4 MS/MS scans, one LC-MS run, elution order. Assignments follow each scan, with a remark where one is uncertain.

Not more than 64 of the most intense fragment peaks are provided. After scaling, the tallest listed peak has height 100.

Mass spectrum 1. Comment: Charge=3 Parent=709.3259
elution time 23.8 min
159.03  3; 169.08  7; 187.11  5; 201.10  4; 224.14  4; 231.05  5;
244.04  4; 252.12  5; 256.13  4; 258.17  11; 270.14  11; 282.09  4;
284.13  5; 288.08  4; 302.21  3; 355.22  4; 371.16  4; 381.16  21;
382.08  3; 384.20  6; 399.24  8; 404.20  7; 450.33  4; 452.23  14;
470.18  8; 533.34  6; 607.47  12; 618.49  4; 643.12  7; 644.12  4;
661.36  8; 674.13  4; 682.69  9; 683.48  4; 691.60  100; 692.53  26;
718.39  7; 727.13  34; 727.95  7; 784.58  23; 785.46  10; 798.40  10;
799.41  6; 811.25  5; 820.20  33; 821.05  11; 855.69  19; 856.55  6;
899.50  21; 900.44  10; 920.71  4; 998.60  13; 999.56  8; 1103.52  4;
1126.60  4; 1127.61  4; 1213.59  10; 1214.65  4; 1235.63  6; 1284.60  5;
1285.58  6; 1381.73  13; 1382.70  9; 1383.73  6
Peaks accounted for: y4 = 404.20; y5 +E = 533.34; y6 +Q = 661.36; y7 +H = 798.40; y8 +T = 899.50; y8++ = 450.33; y9 +V = 998.60; y10 +Q = 1126.60; y11 +S = 1213.59; y11++ = 607.47; y12 +A = 1284.60; y13 +P = 1381.73; y13++ = 691.60; y14++ +A = 727.13; y15++ +D = 784.58; y16++ +A = 820.20; y17++ +A = 855.69; b2 +EG = 187.11; b3 +T = 288.08; y2-H2O = 258.17; b2-H2O = 169.08; b3-H2O = 270.14; b4-H2O = 399.24; b5-H2O = 470.18; a2 = 159.03; y7 13C = 799.41; y8 13C = 900.44; y9 13C = 999.56; y11 13C = 1214.65; y13 13C = 1382.70
Match: EGTEAADAPASQVTHQEGAQ[Deamidated]K [0.95]
Monoisotopic mass: 2124.9560 Da
Share of listed intensity explained: 65%

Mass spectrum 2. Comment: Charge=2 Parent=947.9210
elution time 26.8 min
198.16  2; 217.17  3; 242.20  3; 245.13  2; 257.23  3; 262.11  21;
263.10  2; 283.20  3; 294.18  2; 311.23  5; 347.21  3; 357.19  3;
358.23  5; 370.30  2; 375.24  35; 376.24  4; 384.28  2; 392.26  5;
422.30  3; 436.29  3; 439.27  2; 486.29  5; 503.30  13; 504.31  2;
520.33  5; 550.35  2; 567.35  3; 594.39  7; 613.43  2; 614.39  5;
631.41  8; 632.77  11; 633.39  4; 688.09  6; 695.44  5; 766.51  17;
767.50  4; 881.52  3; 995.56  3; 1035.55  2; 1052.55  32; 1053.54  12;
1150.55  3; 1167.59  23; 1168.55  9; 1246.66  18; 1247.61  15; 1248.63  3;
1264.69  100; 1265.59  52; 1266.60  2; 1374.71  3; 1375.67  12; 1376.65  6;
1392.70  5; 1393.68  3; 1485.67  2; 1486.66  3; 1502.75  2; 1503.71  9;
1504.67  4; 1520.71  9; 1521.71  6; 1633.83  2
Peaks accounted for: y3 +FNR = 436.29; y5 +GT = 594.39; y6 +T = 695.44; y7 +A = 766.51; y8 +D = 881.52; y9 +N = 995.56; y10 +G = 1052.55; y11 +N[Deamidated] = 1167.59; y12 +P = 1264.69; y12++ = 632.77; y13 +Q = 1392.70; y14 +Q = 1520.71; y15 +L = 1633.83; b2 +M[Oxidation]N = 262.11; b3 +L = 375.24; b4 +Q = 503.30; b5 +Q = 631.41; y4-NH3 = 520.33; y10-NH3 = 1035.55; y11-NH3 = 1150.55; y12-H2O = 1246.66; y13-H2O = 1374.71; y13-NH3 = 1375.67; y14-H2O = 1502.75; y14-NH3 = 1503.71; b2-NH3 = 245.13; b3-H2O = 357.19; b3-NH3 = 358.23; b4-NH3 = 486.29; b5-H2O = 613.43; b5-NH3 = 614.39; a3 = 347.21; b3 13C = 376.24; b4 13C = 504.31; y7 13C = 767.50; y10 13C = 1053.54; y11 13C = 1168.55; y12 13C = 1265.59; y13-NH3 13C = 1376.65; y13 13C = 1393.68; y14-NH3 13C = 1504.67; y14 13C = 1521.71
Match: M[Oxidation]NLQQPN[Deamidated]GNDATGTFNR [0.98]
Monoisotopic mass: 1893.8275 Da
Share of listed intensity explained: 86%

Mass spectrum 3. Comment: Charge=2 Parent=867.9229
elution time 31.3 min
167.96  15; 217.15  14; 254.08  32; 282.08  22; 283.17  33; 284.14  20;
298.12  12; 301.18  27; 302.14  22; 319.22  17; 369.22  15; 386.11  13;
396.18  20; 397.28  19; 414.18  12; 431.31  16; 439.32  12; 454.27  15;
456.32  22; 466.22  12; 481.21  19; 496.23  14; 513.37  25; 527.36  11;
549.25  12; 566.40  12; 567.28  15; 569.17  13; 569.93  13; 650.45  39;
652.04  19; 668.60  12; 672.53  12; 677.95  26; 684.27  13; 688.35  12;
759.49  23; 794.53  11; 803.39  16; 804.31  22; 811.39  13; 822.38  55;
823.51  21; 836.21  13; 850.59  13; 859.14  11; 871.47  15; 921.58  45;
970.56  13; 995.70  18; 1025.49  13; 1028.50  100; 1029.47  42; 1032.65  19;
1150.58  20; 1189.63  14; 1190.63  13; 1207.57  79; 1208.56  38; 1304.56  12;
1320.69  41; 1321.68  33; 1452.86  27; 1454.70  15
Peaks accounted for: y3 +DGK = 319.22; y5 +TE = 549.25; y6 +T = 650.45; y8 +GD = 822.38; y9 +V = 921.58; y12 +GTQ[Deamidated] = 1208.56; y13 +L = 1321.68; b3 +VNS = 301.18; b4 +I = 414.18; b5 +L = 527.36; b10 = 970.56; y4-NH3 = 431.31; b3-H2O = 283.17; b4-H2O = 396.18; b6-H2O = 566.40; b6-NH3 or y11-H2O++ = 567.28; parent-H2O++ = 859.14; y8 13C = 823.51
Match: VNSILGTQ[Deamidated]VGDTTEDGK [0.60]; or VNSILGTQVGDTTEDGK picked at isotope +1 [0.15]; or VN[Deamidated]SILGTQVGDTTEDGK [0.05]

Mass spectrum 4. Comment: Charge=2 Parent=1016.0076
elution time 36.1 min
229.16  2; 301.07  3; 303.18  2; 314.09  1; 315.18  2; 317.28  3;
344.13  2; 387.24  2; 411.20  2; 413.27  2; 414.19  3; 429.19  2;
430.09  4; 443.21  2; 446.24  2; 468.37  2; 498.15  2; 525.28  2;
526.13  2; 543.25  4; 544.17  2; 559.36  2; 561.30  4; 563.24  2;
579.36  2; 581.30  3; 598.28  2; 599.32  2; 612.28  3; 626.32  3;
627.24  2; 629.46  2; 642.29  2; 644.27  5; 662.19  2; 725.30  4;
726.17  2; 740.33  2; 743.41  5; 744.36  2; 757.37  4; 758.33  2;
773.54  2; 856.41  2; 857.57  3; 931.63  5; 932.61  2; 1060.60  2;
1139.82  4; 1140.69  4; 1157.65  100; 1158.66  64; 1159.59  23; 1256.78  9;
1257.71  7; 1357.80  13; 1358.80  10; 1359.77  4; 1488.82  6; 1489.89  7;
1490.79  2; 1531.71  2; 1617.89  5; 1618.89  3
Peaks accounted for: y3 +AAR = 317.28; y4 +E = 446.24; y5 +L = 559.36; y7 +TI = 773.54; y9 +GT = 931.63; y11 +PE = 1157.65; y11++ = 579.36; y12 +V = 1256.78; y13 +T = 1357.80; y14 +M = 1488.82; y15 +E = 1617.89; b4 = 414.19; b5 +E = 543.25; y11-H2O = 1139.82; b5-H2O = 525.28; b7-H2O = 757.37; b8-H2O = 856.41; y9 13C = 932.61; y11 13C = 1158.66; y12 13C = 1257.71; y13 13C = 1358.80; y15 13C = 1618.89
Match: IN[Deamidated]GQEMTVPEGTTILEAAR [0.98]
Monoisotopic mass: 2029.9990 Da
Share of listed intensity explained: 67%

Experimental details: Conditions of this sample: organism: enrichment culture (Acetobacterium wieringae and Comamonas sp.); material: cells; medium: H2/bicarbonate minimal medium; treatment: no isoprene; time: 10 days. The enzyme used for digestion was trypsin. The fragmentation method was HCD, and the measurements were made on Orbitrap Fusion Lumos. MS2 resolution: low (0.5 m/z tolerance).